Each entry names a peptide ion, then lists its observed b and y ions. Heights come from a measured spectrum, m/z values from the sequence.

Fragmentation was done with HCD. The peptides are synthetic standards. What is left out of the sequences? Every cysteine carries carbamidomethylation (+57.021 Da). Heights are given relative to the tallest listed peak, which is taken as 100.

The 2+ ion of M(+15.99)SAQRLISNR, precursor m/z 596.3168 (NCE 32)
175.119/100 y1|602.362/57 y5|376.194/46 y3|489.278/37 y4|
522.799/36 y9(2+)|1017.515/34 b9|235.075/30 b2|816.440/27 b7|
479.283/13 y8(2+)|289.162/13 y2|903.472/11 b8

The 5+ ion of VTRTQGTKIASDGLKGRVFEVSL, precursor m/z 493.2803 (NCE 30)
715.731/100 b20(3+)|132.102/53 y1|493.293/52 b9(2+)|629.841/21 b12(2+)|
748.753/18 b21(3+)|219.134/17 y2|744.400/12 b7|658.352/11 b13(2+)|
739.404/10 y14(2+)|528.812/9 b10(2+)|201.123/8 b2|672.716/7 b19(3+)|
572.328/6 b11(2+)|643.352/6 b6|872.495/6 b8|436.751/5 b8(2+)|
714.894/4 b14(2+)|586.331/3 b5|660.370/3 y12(2+)|1073.092/3 b20(2+)|
357.224/2 b3

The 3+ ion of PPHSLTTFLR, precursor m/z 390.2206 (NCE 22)
536.319/100 y4|637.367/73 y5|435.271/67 y3|419.204/33 b4|
317.171/33 b6(2+)|266.648/28 b5(2+)|288.203/26 y2|532.288/25 b5|
633.336/14 b6|319.187/14 y5(2+)|268.663/13 y4(2+)|218.139/10 y3(2+)|
210.106/10 b4(2+)|734.383/6 b7|332.172/6 b3|367.695/6 b7(2+)|
175.119/6 y1|487.775/2 y8(2+)|375.729/2 y6(2+)|166.589/1 b3(2+)

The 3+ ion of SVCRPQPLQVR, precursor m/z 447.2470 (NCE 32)
577.317/100 y9(2+)|612.383/14 y5|837.494/11 y7|626.851/6 y10(2+)|
175.119/6 y1|187.108/6 b2|402.246/5 y3|497.301/4 y8(2+)|
515.330/3 y4|728.351/3 b6|306.695/2 y5(2+)|419.251/1 y7(2+)|
503.239/1 b4|274.187/1 y2|364.679/1 b6(2+)|740.441/1 y6

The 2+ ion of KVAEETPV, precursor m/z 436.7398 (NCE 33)
215.139/100 y2|658.341/11 b6|557.293/6 b5|428.250/4 b4|
299.208/3 b3|316.187/2 y3|228.171/2 b2|118.086/1 y1

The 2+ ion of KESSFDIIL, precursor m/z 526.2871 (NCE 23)
807.388/100 b7|920.472/42 b8|132.102/21 y1|245.186/17 y2|
694.304/17 b6|460.740/7 b8(2+)|404.198/7 b7(2+)|347.656/2 b6(2+)|
579.277/1 b5|345.177/1 b3|358.270/1 y3|432.209/1 b4|
258.145/1 b2|473.297/1 y4

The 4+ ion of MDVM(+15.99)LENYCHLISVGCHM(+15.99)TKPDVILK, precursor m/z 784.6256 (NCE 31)
247.075/100 b2|881.775/44 y22(3+)|346.143/43 b3|857.455/36 y15(2+)|
260.197/35 y2|147.113/35 y1|493.179/32 b4|844.080/31 y21(3+)|
800.913/28 y14(2+)|913.997/23 y16(2+)|801.066/22 y20(3+)|930.786/22 y23(3+)|
982.526/22 y17(2+)|655.353/21 y17(3+)|684.429/20 y6|472.349/19 y4|
707.863/18 y12(2+)|1062.542/16 y18(2+)|757.397/14 y13(2+)|679.352/13 y11(2+)|
606.263/12 b5|963.809/10 y24(3+)|763.051/8 y19(3+)|599.337/8 y10(2+)|
373.281/7 y3

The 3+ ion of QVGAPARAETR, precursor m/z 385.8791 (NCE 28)
464.752/100 y9(2+)|400.722/57 y7(2+)|276.167/13 y2|514.286/9 y10(2+)|
436.241/4 y8(2+)|352.196/4 y6(2+)|476.246/3 y4|175.119/2 y1|
228.134/1 b2|491.259/1 b10(2+)

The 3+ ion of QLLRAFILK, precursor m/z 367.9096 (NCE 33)
147.113/100 y1|260.197/59 y2|374.247/22 y6(2+)|430.789/21 y7(2+)|
373.281/16 y3|729.441/7 b6|520.349/6 y4|487.331/5 y8(2+)|
365.224/5 b6(2+)|478.308/4 b8(2+)|591.386/4 y5|582.372/3 b5

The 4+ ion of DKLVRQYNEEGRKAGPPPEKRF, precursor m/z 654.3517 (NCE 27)
791.092/100 y20(3+)|647.010/47 b17(3+)|753.398/37 y19(3+)|676.378/31 y5|
722.375/23 b19(3+)|773.430/17 y6|614.659/16 b16(3+)|450.282/15 y3|
720.375/12 y18(3+)|244.129/11 b2|872.958/9 b15(2+)|799.426/9 y14(2+)|
734.905/9 y13(2+)|490.272/8 y13(3+)|447.258/7 y12(3+)|670.383/7 y12(2+)|
435.745/6 y7(2+)|638.320/5 b10(2+)|387.219/5 y6(2+)|357.213/5 b3|
573.799/4 b9(2+)

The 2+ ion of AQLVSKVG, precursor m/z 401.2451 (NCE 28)
200.103/100 b2|390.235/42 y4|303.203/21 y3|489.303/20 y5|
602.387/19 y6|313.187/15 b3|175.108/6 y2|245.155/2 y5(2+)|
314.195/2 b6(2+)|412.255/1 b4|499.287/1 b5|301.697/1 y6(2+)|
365.727/1 y7(2+)|730.446/1 y7|627.382/1 b6|726.451/1 b7

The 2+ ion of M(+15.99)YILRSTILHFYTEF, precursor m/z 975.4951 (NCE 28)
622.845/100 b10(2+)|1107.623/90 b9|696.379/82 b11(2+)|1244.682/38 b10|
777.911/36 b12(2+)|994.539/27 b8|843.367/23 y6|892.956/22 b14(2+)|
820.446/21 y13(2+)|763.904/13 y12(2+)|828.434/11 b13(2+)|554.315/11 b9(2+)|
497.773/10 b8(2+)|396.177/10 y3|295.129/9 y2|441.231/8 b7(2+)|
559.240/8 y4|956.451/7 y7|881.455/7 b7|706.308/7 y5|
1391.750/7 b11|424.190/6 b3

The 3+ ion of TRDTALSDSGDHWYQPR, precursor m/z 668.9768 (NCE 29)
573.260/100 y9(2+)|860.411/74 b8|749.373/73 y5|563.294/58 y4|
628.779/47 b12(2+)|1119.491/42 b11|272.172/28 y2|443.720/26 y6(2+)|
175.119/24 y1|545.268/21 b5|658.352/21 b6|721.818/21 b13(2+)|
874.387/16 y15(2+)|400.230/16 y3|886.432/14 y6|947.443/10 b9

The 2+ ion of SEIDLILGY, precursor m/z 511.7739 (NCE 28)
182.081/100 y1|239.103/73 y2|671.361/32 b6|558.277/31 b5|
217.082/19 b2|445.193/15 b4|352.187/14 y3|784.445/10 b7|
330.166/9 b3